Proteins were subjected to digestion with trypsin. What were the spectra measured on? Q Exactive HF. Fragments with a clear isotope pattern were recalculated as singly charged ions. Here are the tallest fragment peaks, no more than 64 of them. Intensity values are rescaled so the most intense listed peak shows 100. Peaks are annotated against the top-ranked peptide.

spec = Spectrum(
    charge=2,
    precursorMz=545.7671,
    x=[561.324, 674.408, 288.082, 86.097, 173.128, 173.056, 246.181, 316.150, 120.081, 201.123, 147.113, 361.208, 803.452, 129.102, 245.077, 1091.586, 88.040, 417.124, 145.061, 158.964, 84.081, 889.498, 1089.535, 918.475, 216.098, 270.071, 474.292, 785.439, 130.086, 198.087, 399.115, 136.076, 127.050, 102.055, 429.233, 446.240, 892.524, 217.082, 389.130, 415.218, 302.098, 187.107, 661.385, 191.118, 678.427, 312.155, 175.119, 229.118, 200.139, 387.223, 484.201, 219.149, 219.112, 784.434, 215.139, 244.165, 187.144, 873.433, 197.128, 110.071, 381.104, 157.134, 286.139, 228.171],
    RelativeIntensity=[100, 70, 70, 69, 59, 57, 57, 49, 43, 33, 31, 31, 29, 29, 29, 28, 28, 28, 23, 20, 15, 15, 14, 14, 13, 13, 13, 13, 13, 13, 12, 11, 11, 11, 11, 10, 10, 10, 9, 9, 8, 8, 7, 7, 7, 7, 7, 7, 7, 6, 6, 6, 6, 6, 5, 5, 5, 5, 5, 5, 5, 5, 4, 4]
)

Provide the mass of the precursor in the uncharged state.
(m/z − 1.00728) × 2 = 1089.520 Da.

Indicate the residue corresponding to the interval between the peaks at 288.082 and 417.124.
A gap of 129.042 fits glutamate (E), residue mass 129.043.

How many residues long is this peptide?
10 residues long.

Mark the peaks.
y1 +K (147.113), y2 +V (246.181), y3 +D (361.208), y4 +I (474.292), y5 +S (561.324), y6 +I (674.408), y7 +E (803.452), y8 +D (918.475), b2 +DG (173.056), b3 +D (288.082), b4 +E (417.124), y1-H2O (129.102), y1-NH3 (130.086), y2-H2O (228.171), y7-H2O (785.439), b3-H2O (270.071), b4-H2O (399.115), a1 (88.040), a2 (145.061), a4 (389.130), internal IS-CO (173.128), internal IS (201.123), internal DE-CO (217.082), internal ID (229.118), internal DE (245.077), internal GDE (302.098), internal SID (316.150), internal SIDV (415.218), internal ISID (429.233), imm K-NH3 (84.081), imm L/I (86.097), imm E (102.055)

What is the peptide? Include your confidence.
DGDEISIDVK
P(correct): 0.99

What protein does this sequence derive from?
Dihydroxy-acid dehydratase (ilvD, A0A2K5ARQ3), residues 507 to 516.

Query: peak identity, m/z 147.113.
m/z 147.113 = y1; the last residue (K), charge 1+.